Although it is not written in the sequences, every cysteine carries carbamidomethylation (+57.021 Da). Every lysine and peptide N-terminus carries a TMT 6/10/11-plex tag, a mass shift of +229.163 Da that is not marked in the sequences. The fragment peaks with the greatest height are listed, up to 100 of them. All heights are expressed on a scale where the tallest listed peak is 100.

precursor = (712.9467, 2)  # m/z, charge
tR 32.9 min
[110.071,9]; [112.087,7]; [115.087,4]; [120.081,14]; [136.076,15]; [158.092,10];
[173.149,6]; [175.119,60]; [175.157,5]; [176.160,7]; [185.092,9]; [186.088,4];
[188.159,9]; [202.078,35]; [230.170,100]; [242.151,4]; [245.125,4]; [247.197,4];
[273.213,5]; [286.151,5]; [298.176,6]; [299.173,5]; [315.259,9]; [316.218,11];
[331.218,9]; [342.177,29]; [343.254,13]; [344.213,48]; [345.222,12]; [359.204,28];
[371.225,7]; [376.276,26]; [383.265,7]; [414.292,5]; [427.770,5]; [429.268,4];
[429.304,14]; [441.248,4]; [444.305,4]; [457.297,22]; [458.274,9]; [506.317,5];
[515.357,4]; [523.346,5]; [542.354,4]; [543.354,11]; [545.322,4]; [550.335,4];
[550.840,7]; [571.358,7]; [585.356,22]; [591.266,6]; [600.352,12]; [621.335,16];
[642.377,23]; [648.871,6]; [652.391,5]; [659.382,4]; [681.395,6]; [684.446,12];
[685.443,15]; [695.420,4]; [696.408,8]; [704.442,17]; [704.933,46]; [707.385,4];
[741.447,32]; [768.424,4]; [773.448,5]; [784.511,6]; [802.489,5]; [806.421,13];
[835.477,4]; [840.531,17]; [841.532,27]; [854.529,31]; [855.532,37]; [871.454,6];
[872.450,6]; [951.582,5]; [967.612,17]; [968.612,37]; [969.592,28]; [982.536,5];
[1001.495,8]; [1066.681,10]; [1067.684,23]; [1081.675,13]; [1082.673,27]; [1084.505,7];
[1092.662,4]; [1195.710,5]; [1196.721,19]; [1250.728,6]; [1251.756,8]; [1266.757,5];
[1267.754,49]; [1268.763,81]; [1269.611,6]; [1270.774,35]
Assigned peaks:
mz,ion
175.119,y1
359.204,y3
458.274,y4
571.358,y5
684.446,y6
840.531,y8
1081.675,y10
344.213,b1
457.297,b2
585.356,b3
642.377,b4
741.447,b5
854.529,b6
967.612,b7
1066.681,b8
158.092,y1-NH3
245.125,y2-NH3
342.177,y3-NH3
441.248,y4-NH3
316.218,a1
429.304,a2
299.173,int. LQG
383.265,int. GVII
112.087,immonium R-NH3
230.170,whole tag
Assignment: NLQGVIIVPSR
Probability: 0.90
Alternative assignments: none found
Elemental formula: C61[13C]4H114N17[15N]O17
Calculated monoisotopic mass: 1423.8714 Da
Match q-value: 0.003
Stretches of unproven order: P9-S10

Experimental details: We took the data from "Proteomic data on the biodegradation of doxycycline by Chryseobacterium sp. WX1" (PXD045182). Origin (species): Chryseobacterium sp. P567. Experimental condition: strain: WX1; material: cells; time: 24 h; medium: doxycycline degradation medium. Digestion protease: trypsin. Data were collected with HCD fragmentation on Orbitrap Exploris 480.